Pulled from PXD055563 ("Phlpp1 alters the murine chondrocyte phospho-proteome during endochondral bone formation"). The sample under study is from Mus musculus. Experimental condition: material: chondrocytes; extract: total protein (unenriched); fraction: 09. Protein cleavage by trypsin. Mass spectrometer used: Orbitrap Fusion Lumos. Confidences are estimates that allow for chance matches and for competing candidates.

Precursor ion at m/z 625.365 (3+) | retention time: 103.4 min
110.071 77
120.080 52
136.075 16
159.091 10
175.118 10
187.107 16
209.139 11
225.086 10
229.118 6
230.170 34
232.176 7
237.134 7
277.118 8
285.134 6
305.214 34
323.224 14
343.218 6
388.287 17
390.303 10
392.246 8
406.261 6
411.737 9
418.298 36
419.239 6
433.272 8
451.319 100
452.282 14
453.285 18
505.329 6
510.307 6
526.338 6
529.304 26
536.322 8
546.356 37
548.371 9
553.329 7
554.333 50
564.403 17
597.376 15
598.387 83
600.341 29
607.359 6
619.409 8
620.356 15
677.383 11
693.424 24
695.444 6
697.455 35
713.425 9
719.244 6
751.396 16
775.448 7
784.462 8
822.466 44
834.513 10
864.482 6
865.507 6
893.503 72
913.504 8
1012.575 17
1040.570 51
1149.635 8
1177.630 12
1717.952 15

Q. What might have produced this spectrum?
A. [+304.2071]-IQFEAFHVFK[+304.2071]
Estimated confidence: secure
Other possibilities: none

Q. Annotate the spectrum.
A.
  451.319 y1
  598.387 y2
  697.455 y3
  834.513 y4
  418.298 b1
  546.356 b2
  693.424 b3
  822.466 b4
  893.503 b5
  1040.570 b6
  1177.630 b7
  390.303 a1
  865.507 a5
  1012.575 a6
  1149.635 a7
  209.139 internal-HV-CO
  237.134 internal-HV
  277.118 internal-FE
  285.134 internal-FH
  110.071 imm H
  120.080 imm F
  305.214 intact tag